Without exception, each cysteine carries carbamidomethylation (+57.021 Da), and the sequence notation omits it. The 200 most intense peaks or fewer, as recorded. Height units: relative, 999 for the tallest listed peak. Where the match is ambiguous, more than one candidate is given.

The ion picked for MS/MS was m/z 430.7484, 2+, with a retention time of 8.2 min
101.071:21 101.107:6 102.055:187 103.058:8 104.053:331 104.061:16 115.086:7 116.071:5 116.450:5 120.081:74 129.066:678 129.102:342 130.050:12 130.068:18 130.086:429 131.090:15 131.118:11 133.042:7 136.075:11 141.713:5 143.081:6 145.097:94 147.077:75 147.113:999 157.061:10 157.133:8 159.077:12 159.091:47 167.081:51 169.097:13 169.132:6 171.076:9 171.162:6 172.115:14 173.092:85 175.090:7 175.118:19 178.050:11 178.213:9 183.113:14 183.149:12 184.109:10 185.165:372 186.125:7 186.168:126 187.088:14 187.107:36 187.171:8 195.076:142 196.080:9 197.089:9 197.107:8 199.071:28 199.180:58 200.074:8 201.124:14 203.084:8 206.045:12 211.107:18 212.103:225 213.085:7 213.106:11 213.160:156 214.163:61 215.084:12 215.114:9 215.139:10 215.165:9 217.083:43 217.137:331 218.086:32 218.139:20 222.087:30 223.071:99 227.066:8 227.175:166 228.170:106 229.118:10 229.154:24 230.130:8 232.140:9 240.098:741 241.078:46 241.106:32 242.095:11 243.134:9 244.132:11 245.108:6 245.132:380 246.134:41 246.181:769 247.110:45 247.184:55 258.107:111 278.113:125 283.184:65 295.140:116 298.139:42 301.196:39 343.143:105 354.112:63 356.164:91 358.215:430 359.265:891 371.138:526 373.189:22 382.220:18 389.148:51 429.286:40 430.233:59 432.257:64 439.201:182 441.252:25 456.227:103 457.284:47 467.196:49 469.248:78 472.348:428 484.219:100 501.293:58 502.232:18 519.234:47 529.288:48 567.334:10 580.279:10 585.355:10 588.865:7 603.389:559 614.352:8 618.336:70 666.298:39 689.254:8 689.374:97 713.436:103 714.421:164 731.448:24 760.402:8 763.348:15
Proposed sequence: EQMILVK
How sure: 99%
Modified residues: none; Intensity explained: 68%; Bonds covered: 6 of 6; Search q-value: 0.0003; Stretches of unproven order: none
Assigned peaks: 101.07 imm Q; 101.11 imm K; 102.06 a1; 103.06 a1 isotope; 104.05 imm M; 129.10 y1-H2O; 130.09 y1-NH3; 131.09 y1-NH3 isotope; 147.11 y1; 185.17 int(LV-CO); 186.17 int(LV-CO) isotope; 187.17 int(LV-CO) 2nd isotope; 199.18 int(IL-CO); 213.16 int(LV); 217.14 int(MI-CO); 218.14 int(MI-CO) isotope; 227.18 int(IL); 228.17 y2-H2O; 229.15 y2-NH3; 240.10 b2-H2O; 245.13 int(MI); 246.13 int(MI) isotope; 246.18 y2; 247.18 y2 isotope; 258.11 b2; 358.22 int(MIL); 359.27 y3; 371.14 b3-H2O; 373.19 int(QMI); 389.15 b3; 457.28 int(MILV); 472.35 y4; 484.22 b4-H2O; 502.23 b4; 603.39 y5; 714.42 y6-NH3; 731.45 y6

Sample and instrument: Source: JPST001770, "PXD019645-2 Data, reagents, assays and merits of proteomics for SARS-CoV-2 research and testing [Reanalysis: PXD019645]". Proteolysis: trypsin. Recorded on Orbitrap Fusion Lumos.